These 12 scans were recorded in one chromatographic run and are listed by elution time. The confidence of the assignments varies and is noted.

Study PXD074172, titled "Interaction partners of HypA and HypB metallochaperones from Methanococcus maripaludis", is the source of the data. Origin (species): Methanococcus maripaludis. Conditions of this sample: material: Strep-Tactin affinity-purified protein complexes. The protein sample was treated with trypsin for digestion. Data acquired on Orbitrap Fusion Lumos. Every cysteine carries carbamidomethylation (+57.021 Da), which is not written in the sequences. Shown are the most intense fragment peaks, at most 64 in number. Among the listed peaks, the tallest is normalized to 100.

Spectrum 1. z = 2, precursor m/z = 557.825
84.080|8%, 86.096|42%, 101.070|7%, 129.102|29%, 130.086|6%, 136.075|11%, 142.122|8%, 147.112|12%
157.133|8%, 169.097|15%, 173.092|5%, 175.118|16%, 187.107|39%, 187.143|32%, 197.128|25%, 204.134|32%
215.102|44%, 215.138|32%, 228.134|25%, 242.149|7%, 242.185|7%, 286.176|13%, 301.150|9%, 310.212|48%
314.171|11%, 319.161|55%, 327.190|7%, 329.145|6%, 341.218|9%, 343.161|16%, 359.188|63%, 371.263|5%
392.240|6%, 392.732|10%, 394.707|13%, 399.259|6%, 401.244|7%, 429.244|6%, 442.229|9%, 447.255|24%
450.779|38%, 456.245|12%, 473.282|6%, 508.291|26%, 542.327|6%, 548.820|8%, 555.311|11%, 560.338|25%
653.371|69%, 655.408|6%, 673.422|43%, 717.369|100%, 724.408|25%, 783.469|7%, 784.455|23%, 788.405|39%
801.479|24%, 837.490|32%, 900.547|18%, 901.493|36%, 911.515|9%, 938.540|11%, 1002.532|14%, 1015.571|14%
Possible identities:
- VDVQLLKDGK 0.99
Mods: none; Calculated monoisotopic mass: 1113.6394 Da; Intensity explained: 53%; Protein's organism: Methanococcus maripaludis
What each peak is: y3 = 319.161 | b2 = 215.102 | y6 = 673.422 | imm(L/I) = 86.096 | a2 = 187.107 | y8^2 = 450.779 | y2 = 204.134 | y1-18 = 129.102 | y9^2 = 508.291 | y5 = 560.338 | int(VQ) = 228.134 | y7 = 801.479 | y4 = 447.255 | y7-17 = 784.455 | y8 = 900.547 | int(DVQ) = 343.161 | y9 = 1015.571 | a3 = 286.176 | y1 = 147.112 | int(DVQL) = 456.245 | b3 = 314.171 | b5 = 555.311 | y7-17^2 = 392.732 | b4 = 442.229 | y3-18 = 301.150 | int(VQL) = 341.218 | b8 = 911.515 | imm(K-17) = 84.080 | parent-18^2 = 548.820 | imm(Q) = 101.070 | y7^2 = 401.244 | y7-18 = 783.469 | int(LK) = 242.185 | int(QL) = 242.149 | y6-18 = 655.408 | y5-18 = 542.327 | y4-18 = 429.244 | y1-17 = 130.086 | y7-18^2 = 392.240
Probably co-isolated: ITLAPM(ox)QAVR, 2+, precursor 558.31. Ions: y1 = 175.118 | b2 = 215.138 | b4 = 399.259 | y4 = 473.282 | y6 = 717.369 | y7 = 788.405 | y8 = 901.493 | y9 = 1002.532

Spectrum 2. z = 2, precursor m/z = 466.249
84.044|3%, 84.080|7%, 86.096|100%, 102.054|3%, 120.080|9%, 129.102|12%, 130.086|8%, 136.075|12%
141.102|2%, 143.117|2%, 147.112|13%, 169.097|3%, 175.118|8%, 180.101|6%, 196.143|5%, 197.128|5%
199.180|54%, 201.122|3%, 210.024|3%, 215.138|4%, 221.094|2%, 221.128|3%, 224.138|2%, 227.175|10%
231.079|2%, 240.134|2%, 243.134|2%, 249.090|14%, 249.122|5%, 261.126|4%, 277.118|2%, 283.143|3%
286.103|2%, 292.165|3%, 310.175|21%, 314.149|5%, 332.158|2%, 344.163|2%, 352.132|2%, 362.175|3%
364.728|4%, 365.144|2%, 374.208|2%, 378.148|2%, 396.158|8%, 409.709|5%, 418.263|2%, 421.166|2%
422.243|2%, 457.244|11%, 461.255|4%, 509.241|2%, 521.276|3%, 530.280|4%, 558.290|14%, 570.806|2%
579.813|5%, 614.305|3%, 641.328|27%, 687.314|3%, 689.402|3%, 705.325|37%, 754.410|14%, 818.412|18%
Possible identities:
- IIM(ox)TFYK 0.99
Mods: oxidation on M3; Calculated monoisotopic mass: 930.4885 Da; Intensity explained: 80%; Protein's organism: Methanococcus maripaludis
What each peak is: imm(L/I) = 86.096 | a2 = 199.180 | y5 = 705.325 | y5-64 = 641.328 | y2 = 310.175 | y6 = 818.412 | y4 = 558.290 | y6-64 = 754.410 | int(M(ox)T) = 249.090 | y1 = 147.112 | y1-18 = 129.102 | imm(Y) = 136.075 | y3 = 457.244 | b2 = 227.175 | imm(F) = 120.080 | y1-17 = 130.086 | int(M(ox)TF) = 396.158 | imm(K-17) = 84.080 | int(TF) = 249.122 | y6^2 = 409.709 | int(IM(ox)) = 261.126 | int(TF-28) = 221.128 | y5-18 = 687.314 | y2-18 = 292.165 | int(IM(ox)T) = 362.175 | y5-18^2 = 344.163 | b3 = 374.208 | int(M(ox)T-18) = 231.079 | int(M(ox)TF-18) = 378.148 | int(IM(ox)TF) = 509.241 | int(M(ox)T-28) = 221.094

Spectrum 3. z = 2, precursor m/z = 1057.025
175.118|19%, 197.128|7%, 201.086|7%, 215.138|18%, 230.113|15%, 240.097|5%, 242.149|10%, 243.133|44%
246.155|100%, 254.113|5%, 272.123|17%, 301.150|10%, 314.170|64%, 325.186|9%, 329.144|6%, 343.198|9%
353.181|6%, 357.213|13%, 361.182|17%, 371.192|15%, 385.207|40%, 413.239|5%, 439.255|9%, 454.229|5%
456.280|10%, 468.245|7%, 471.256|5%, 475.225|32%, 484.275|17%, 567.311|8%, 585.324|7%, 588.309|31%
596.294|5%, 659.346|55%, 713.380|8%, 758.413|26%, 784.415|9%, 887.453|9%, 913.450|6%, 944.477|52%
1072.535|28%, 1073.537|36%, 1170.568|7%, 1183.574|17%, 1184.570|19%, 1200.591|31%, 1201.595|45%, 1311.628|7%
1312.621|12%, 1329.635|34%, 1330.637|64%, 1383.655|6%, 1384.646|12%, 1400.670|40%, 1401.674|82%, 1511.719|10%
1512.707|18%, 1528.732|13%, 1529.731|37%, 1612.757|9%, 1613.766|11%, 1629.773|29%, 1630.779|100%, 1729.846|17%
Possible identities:
- LEAAVTQAEQQGEVALNDAR 0.99
Mods: none; Calculated monoisotopic mass: 2112.0447 Da; Intensity explained: 70%
What each peak is: y2 = 246.155 | b3 = 314.170 | y6 = 659.346 | y9 = 944.477 | y11 iso1 = 1201.595 | b2 = 243.133 | b4 = 385.207 | y13 = 1400.670 | y10 iso1 = 1073.537 | y12 = 1329.635 | y4 = 475.225 | y5 = 588.309 | y11 = 1200.591 | y15 = 1629.773 | y10 = 1072.535 | y7 = 758.413 | y1 = 175.118 | y11-17 iso1 = 1184.570 | a2 = 215.138 | int(EAA) = 272.123 | b5 = 484.275 | y11-17 = 1183.574 | y3 = 361.182 | int(TQ) = 230.113 | int(EAAV) = 371.192 | y14 = 1528.732 | a4 = 357.213 | y15-17 iso1 = 1613.766 | a5 = 456.280 | int(AAV) = 242.149 | int(TQA) = 301.150 | int(AAVT) = 343.198 | y15-17 = 1612.757 | y8 = 887.453 | b8 = 784.415 | b7 = 713.380 | b6-18 = 567.311 | b6 = 585.324 | int(EA) = 201.086 | y12-18 = 1311.628 | y13-17 = 1383.655 | int(QAE) = 329.144 | int(EVAL) = 413.239 | int(EAA-18) = 254.113

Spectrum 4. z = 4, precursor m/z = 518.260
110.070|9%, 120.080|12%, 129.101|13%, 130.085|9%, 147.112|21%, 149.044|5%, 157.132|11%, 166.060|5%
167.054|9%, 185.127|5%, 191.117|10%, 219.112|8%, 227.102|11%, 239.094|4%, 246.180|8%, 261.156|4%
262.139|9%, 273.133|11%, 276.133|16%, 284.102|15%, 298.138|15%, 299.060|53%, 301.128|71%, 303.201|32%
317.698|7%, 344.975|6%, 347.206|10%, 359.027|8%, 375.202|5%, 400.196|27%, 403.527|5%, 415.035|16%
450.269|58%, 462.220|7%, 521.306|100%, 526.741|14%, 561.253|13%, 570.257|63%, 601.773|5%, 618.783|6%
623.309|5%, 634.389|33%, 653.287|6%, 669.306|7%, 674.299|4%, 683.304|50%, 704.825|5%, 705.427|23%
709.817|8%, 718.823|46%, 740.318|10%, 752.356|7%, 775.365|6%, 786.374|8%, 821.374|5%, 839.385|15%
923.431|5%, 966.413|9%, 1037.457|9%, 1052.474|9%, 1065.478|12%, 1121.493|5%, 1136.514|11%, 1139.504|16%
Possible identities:
- YHVGSELHESPEALAFGVK 0.99
Mods: none; Calculated monoisotopic mass: 2069.0218 Da; Intensity explained: 76%
What each peak is: y5 = 521.306 | b2 = 301.128 | b10^2 = 570.257 | y4 = 450.269 | b12^2 = 683.304 | b13^2 = 718.823 | y6 = 634.389 | y3 = 303.201 | b3 = 400.196 | y7 = 705.427 | y1 = 147.112 | int(AFG) = 276.133 | b10 = 1139.504 | int(PEA) = 298.138 | b9^2 = 526.741 | y1-18 = 129.101 | b10-18^2 = 561.253 | imm(F) = 120.080 | int(AL-28) = 157.132 | int(PE) = 227.102 | a2 = 273.133 | int(AF-28) = 191.117 | b9 = 1052.474 | imm(H) = 110.070 | y1-17 = 130.085 | b7 = 786.374 | y2 = 246.180 | b13-18^2 = 709.817 | int(AF) = 219.112 | b8^2 = 462.220 | y6^2 = 317.698 | b11^2 = 618.783 | b14^2 = 775.365 | int(AL) = 185.127 | b10-18 = 1121.493 | int(AFGV) = 375.202 | b8 = 923.431 | b12-18^2 = 674.299 | y5^2 = 261.156

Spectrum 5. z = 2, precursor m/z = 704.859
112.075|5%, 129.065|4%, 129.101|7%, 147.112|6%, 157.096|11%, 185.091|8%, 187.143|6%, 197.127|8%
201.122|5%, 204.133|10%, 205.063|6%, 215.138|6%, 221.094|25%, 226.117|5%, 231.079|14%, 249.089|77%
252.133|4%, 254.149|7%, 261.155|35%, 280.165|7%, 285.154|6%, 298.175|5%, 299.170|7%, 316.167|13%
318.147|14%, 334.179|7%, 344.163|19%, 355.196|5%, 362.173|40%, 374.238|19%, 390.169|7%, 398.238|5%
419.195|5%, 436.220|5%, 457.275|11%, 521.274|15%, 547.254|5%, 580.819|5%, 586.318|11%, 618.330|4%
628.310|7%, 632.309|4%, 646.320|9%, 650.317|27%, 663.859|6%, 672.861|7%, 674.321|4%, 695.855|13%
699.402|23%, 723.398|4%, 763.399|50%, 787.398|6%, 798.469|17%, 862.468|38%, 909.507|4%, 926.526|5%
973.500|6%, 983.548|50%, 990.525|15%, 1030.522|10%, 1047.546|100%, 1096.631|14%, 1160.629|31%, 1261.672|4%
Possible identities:
- M(ox)TIGQVLEM(ox)IGGK 0.99
Mods: oxidation on M1 and oxidation on M9; Calculated monoisotopic mass: 1407.7102 Da; Intensity explained: 90%
What each peak is: y10 = 1047.546 | b2 = 249.089 | y10-64 = 983.548 | y7 = 763.399 | b3 = 362.173 | y8 = 862.468 | y3 = 261.155 | y11 = 1160.629 | y6 = 650.317 | a2 = 221.094 | y7-64 = 699.402 | y4 = 374.238 | b3-18 = 344.163 | y8-64 = 798.469 | y5 = 521.274 | y9 = 990.525 | int(M(ox)IG) = 318.147 | y11-64 = 1096.631 | b2-18 = 231.079 | parent-18^2 = 695.855 | y5-64 = 457.275 | y6-64 = 586.318 | y10-17 = 1030.522 | y2 = 204.133 | b6 = 646.320 | b2-64 = 185.091 | int(TI-18) = 197.127 | y1-18 = 129.101 | b6-18 = 628.310 | parent-64^2 = 672.861 | int(IGQ) = 299.170 | int(LEM(ox)) = 390.169 | a3 = 334.179 | y9-17 = 973.500 | int(GQV) = 285.154 | y1 = 147.112 | int(TI) = 215.138 | int(TI-28) = 187.143 | b5 = 547.254 | b4 = 419.195 | b3-64 = 298.175 | int(IGQV) = 398.238 | y11^2 = 580.819 | y9-64 = 926.526 | b4-64 = 355.196 | y6-18 = 632.309 | y12 = 1261.672 | a6 = 618.330

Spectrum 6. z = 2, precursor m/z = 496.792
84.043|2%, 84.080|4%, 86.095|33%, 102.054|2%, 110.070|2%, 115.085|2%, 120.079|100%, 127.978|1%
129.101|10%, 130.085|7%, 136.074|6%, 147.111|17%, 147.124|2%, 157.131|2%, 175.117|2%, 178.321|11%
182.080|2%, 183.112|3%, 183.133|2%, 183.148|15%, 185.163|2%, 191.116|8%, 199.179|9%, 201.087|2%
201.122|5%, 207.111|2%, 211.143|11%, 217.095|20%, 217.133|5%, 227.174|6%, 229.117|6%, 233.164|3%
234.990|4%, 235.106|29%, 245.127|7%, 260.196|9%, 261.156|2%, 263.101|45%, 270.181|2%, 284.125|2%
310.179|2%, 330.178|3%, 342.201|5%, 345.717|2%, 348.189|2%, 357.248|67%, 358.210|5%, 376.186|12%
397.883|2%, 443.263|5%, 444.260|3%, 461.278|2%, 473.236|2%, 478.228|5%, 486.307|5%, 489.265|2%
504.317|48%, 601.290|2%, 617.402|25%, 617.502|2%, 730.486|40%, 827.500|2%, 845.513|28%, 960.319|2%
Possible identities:
- FDLIFPIK 0.85
- FDLIFPLK 0.15
Mods: none; Calculated monoisotopic mass: 991.5743 Da; Intensity explained: 83%
What each peak is for the first candidate: imm(F) = 120.079 | y3 = 357.248 | y4 = 504.317 | b2 = 263.101 | y6 = 730.486 | imm(L/I) = 86.095 | a2 = 235.106 | y7 = 845.513 | y5 = 617.402 | y1 = 147.111 | int(PI-28) = 183.148 | b3 = 376.186 | int(PI) = 211.143 | y1-18 = 129.101 | int(LI-28) = 199.179 | y2 = 260.196 | int(FP) = 245.127 | y1-17 = 130.085 | int(LI) = 227.174 | int(DL) = 229.117 | int(FP-28) = 217.133 | int(DLI) = 342.201 | y4-18 = 486.307 | int(IFP) = 358.210 | int(DL-28) = 201.122 | imm(K-17) = 84.080 | y7-18 = 827.500 | b4 = 489.265 | a3 = 348.189 | a4 = 461.278

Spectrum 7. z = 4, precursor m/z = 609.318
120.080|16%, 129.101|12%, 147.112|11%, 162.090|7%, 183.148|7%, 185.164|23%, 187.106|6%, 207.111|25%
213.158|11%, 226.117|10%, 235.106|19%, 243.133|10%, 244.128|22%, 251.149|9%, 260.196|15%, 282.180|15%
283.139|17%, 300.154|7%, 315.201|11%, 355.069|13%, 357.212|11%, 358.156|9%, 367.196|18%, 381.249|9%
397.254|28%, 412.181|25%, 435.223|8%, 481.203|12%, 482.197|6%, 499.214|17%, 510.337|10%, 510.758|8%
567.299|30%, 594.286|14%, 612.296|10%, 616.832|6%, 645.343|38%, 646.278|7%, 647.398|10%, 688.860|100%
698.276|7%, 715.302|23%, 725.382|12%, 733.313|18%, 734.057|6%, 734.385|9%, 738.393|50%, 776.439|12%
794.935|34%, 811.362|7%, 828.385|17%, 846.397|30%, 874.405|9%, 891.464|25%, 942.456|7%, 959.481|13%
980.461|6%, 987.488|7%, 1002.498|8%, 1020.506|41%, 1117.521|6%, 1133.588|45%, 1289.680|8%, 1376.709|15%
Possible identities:
- FSPANESILVSGVLEDEHIHLK 0.99
Mods: none; Calculated monoisotopic mass: 2433.2540 Da; Intensity explained: 83%
What each peak is: y12^2 = 688.860 | y13^2 = 738.393 | y9 = 1133.588 | y8 = 1020.506 | y11^2 = 645.343 | y14^2 = 794.935 | b8 = 846.397 | y9^2 = 567.299 | y3 = 397.254 | int(PANE) = 412.181 | y7 = 891.464 | a2 = 207.111 | int(LV-28) = 185.164 | b7-18 = 715.302 | int(VSG) = 244.128 | b2 = 235.106 | b7 = 733.313 | int(PAN) = 283.139 | b8-18 = 828.385 | int(PANES) = 499.214 | imm(F) = 120.080 | y12 = 1376.709 | y2 = 260.196 | b9 = 959.481 | y6 = 776.439 | y1-18 = 129.101 | int(LV) = 213.158 | y1 = 147.112 | int(LVSG) = 357.212 | int(VSG-18) = 226.117 | int(LE) = 243.133 | int(PANESI) = 612.296 | y5 = 647.398 | y4 = 510.337 | int(LED) = 358.156 | int(HI) = 251.149 | y20^3 iso1 = 734.385 | y8^2 = 510.758 | y8-18 = 1002.498 | y11 = 1289.680 | b6 = 646.278 | b9-17 = 942.456 | y10^2 = 616.832 | int(VS) = 187.106 | y20^3 = 734.057

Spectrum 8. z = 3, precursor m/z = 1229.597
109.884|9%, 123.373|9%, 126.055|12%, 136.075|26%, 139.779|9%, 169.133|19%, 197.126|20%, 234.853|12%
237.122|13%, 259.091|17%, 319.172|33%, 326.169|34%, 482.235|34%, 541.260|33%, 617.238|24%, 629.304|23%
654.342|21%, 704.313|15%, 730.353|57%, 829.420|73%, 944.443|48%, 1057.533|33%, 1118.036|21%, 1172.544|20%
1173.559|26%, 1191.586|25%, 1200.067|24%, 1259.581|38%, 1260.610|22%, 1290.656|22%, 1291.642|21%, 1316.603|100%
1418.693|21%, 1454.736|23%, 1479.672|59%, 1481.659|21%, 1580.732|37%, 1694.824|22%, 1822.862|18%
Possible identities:
- ISYQGTGSGLNIVYPVESGALTYGSDLDVTFYGSR 0.90
Mods: none; Calculated monoisotopic mass: 3685.7788 Da; Intensity explained: 69%; Protein's organism: Methanococcus maripaludis
What each peak is: y12 = 1316.603 | y7 = 829.420 | y13 = 1479.672 | y6 = 730.353 | y8 = 944.443 | y11 = 1259.581 | y14 = 1580.732 | int(PVE) = 326.169 | y4 = 482.235 | int(PVESGA) = 541.260 | y3 = 319.172 | y9 = 1057.533 | imm(Y) = 136.075 | b12 = 1191.586 | y5 = 629.304 | b13 = 1290.656 | y26^2 = 1418.693 | y10 = 1172.544 | int(PV) = 197.126 | int(PV-28) = 169.133

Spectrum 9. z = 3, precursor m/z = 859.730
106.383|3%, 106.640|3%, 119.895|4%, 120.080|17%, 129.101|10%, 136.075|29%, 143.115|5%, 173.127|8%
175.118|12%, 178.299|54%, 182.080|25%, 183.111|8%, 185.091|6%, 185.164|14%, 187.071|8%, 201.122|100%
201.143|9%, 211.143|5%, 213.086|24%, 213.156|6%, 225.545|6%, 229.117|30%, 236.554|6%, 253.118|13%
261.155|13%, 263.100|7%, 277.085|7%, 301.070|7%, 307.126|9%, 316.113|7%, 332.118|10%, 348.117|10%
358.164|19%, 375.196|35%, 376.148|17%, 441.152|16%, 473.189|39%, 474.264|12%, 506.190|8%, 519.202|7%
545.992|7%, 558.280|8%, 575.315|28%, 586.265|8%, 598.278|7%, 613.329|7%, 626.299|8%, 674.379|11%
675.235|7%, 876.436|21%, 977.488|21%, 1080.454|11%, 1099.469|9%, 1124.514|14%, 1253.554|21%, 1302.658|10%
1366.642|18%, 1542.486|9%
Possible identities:
- DIEDIFDSYIIEM(ox)TSDVTVNNK 0.50
- DIEDLFDSYIIEM(ox)TSDVTVNNK 0.50
What each peak is for the first candidate: a2 = 201.122 | b4 = 473.189 | y3 = 375.196 | b2 = 229.117 | imm(Y) = 136.075 | y5 = 575.315 | y11 = 1253.554 | y9 = 977.488 | y8 = 876.436 | b3 = 358.164 | y12 = 1366.642 | imm(F) = 120.080 | y10 = 1124.514 | y2 = 261.155 | y4 = 474.264 | y6 = 674.379 | b9-18 = 1080.454 | y1-18 = 129.101 | b5 = 586.265 | y5-17 = 558.280 | int(EM(ox)) = 277.085 | int(FD) = 263.100

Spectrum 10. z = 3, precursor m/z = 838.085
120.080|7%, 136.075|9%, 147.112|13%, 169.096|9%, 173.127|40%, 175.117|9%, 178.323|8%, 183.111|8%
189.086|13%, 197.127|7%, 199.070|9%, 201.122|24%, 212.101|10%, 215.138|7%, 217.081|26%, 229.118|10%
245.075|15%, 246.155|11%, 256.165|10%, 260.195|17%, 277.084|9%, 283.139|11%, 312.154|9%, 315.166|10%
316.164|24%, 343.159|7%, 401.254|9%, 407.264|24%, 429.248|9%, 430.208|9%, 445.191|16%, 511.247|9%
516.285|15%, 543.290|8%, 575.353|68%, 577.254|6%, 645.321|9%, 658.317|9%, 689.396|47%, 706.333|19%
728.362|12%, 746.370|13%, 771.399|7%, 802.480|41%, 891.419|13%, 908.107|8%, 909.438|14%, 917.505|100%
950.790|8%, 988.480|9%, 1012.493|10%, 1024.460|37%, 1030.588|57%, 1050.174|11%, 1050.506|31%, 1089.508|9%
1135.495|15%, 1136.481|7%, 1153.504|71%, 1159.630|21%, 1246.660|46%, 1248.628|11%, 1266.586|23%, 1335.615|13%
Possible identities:
- VGVLM(ox)ETYDEISEIDINPAFIK 0.99
Mods: oxidation on M5; Calculated monoisotopic mass: 2511.2455 Da; Intensity explained: 81%
What each peak is: y8 = 917.505 | b10 = 1153.504 | y5 = 575.353 | y9 = 1030.588 | y6 = 689.396 | y11 = 1246.660 | y7 = 802.480 | int(IS-28) = 173.127 | b9 = 1024.460 | int(SE) = 217.081 | y3 = 407.264 | int(PAF) = 316.164 | int(IS) = 201.122 | b11 = 1266.586 | y10 = 1159.630 | y2 = 260.195 | int(DEIS) = 445.191 | b5 = 516.285 | int(DE) = 245.075 | b10-18 = 1135.495 | b8 = 909.438 | y1 = 147.112 | b7 = 746.370 | int(SE-28) = 189.086 | b12-18 = 1335.615 | b8-18 = 891.419 | b7-18 = 728.362 | int(NPA) = 283.139 | b3 = 256.165 | int(NP) = 212.101 | int(ID) = 229.118 | int(NPAF) = 430.208 | int(SE-18) = 199.070 | b6 = 645.321 | int(PAFI) = 429.248 | imm(Y) = 136.075 | b10-64 = 1089.508 | int(PA) = 169.096 | int(M(ox)E) = 277.084 | int(IS-18) = 183.111 | int(DIN) = 343.159 | imm(F) = 120.080

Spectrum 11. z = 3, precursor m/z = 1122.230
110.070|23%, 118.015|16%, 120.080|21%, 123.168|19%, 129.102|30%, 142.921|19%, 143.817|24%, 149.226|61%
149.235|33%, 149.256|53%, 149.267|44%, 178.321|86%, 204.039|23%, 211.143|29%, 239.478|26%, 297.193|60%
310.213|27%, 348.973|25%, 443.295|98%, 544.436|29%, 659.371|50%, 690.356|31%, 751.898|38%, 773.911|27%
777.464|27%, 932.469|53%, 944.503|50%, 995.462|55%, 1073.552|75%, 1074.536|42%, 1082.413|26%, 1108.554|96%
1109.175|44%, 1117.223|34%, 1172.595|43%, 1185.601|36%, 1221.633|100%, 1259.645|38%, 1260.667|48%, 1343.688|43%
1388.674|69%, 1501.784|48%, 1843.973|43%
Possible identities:
- KLSFSSSEEIISNVENVLESVEGEVSEPAKK 0.90
Mods: none; Calculated monoisotopic mass: 3363.6933 Da; Intensity explained: 49%
What each peak is: b11 = 1221.633 | y4 = 443.295 | b10 = 1108.554 | y10 = 1073.552 | y13 = 1388.674 | int(PAK) = 297.193 | b9 = 995.462 | b17^2 = 932.469 | y9 = 944.503 | y6 = 659.371 | y14 = 1501.784 | y11 = 1172.595 | y12 = 1259.645 | y22^2 = 1185.601 | y1-18 = 129.102 | imm(F) = 120.080

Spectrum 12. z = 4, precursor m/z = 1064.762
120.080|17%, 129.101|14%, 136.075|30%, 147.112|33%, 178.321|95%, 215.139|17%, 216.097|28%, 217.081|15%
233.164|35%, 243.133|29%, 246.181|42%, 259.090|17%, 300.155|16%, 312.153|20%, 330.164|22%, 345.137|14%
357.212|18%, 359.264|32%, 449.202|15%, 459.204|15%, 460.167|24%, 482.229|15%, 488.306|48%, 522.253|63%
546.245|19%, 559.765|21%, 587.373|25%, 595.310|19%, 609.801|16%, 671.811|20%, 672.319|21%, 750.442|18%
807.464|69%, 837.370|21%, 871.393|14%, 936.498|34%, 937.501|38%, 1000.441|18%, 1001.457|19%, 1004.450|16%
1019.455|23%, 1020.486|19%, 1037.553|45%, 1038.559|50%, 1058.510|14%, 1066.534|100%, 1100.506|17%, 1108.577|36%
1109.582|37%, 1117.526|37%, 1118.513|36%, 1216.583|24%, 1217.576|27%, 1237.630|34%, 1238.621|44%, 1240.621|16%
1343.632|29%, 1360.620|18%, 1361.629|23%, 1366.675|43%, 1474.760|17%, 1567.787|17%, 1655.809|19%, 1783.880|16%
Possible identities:
- FLGEGSYTYVVSGLVSQEDISELESSLEEATEGYVEIVK 0.90
Mods: none; Calculated monoisotopic mass: 4255.0471 Da; Intensity explained: 54%
What each peak is: y7 = 807.464 | y9 iso1 = 1038.559 | y4 = 488.306 | y9 = 1037.553 | y12 = 1366.675 | y2 = 246.181 | y8 iso1 = 937.501 | y10 iso1 = 1109.582 | b10 = 1117.526 | y10 = 1108.577 | a2 = 233.164 | y11 = 1237.630 | y8 = 936.498 | y1 = 147.112 | y3 = 359.264 | imm(Y) = 136.075 | y5 = 587.373 | int(SQED) = 460.167 | b11 = 1216.583 | b13 iso1 = 1361.629 | int(ISE) = 330.164 | b8-18 = 837.370 | int(ISE-18) = 312.153 | y6 = 750.442 | b13 = 1360.620 | int(VSGL) = 357.212 | b9-18 = 1000.441 | imm(F) = 120.080 | int(LGE) = 300.155 | int(SELE) = 459.204 | int(EGYV) = 449.202 | y1-18 = 129.101 | int(SQE) = 345.137